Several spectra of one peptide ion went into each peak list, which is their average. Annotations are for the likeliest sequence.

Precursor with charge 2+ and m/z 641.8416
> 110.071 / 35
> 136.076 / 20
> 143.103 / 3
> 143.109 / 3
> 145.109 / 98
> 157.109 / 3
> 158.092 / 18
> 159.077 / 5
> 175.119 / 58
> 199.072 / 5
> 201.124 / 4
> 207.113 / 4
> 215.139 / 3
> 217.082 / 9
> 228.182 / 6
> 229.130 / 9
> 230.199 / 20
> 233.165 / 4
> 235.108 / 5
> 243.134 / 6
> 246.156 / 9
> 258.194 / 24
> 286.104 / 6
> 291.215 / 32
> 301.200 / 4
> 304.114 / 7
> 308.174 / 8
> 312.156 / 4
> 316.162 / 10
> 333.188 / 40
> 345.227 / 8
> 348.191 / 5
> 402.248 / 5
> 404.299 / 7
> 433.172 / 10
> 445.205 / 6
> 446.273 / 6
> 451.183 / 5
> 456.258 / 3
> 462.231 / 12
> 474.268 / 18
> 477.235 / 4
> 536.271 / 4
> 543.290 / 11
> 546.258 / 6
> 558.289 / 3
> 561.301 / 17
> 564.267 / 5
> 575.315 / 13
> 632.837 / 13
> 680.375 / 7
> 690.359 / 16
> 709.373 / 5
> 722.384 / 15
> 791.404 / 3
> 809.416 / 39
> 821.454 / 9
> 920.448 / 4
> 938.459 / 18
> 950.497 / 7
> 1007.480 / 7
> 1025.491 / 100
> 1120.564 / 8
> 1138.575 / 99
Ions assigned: y1+ +R = 175.119, y2+ +A = 246.156, y3+ +S = 333.188, y4+ +E = 462.231, y5+ +I = 575.315, y6+ +F = 722.384, y7+ +S = 809.416, y8+ +E = 938.459, y9+ +S = 1025.491, b1+ +[+144.1021]-L = 258.194, b2+ +S = 345.227, b3+ +E = 474.268, b4+ +S = 561.301, b6+ +FI = 821.454, b7+ +E = 950.497, y1-H2O+ = 157.109, y1-NH3+ = 158.092, y2-NH3+ = 229.130, y3-NH3+ = 316.162, y4-NH3+ = 445.205, y5-NH3+ = 558.289, y7-H2O+ = 791.404, y8-H2O+ = 920.448, y9-H2O+ = 1007.480, b3-H2O+ = 456.258, b4-H2O+ = 543.290, b5-H2O+ = 690.359, a1+ = 230.199, a3+ = 446.273, p-H2O++ = 632.837, SA internal = 159.077, SE-H2O internal = 199.072, SF-CO internal = 207.113, IE-CO internal = 215.139, SE internal = 217.082, SF internal = 235.108, IE internal = 243.134, SES-H2O internal = 286.104, SES internal = 304.114, SFI internal = 348.191, SESF internal = 451.183, ESFI internal = 477.235, tag ion = 145.109
Candidates, best first:
* [+144.1021]-LSESFIESAR, 99%
Calculated monoisotopic mass: 1281.6687 Da
Explained intensity: 71%
Bond coverage: 9 of 9
Stretches of unproven order: none

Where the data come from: Source organism: Plasmodium falciparum. Note that fragmentation was by HCD.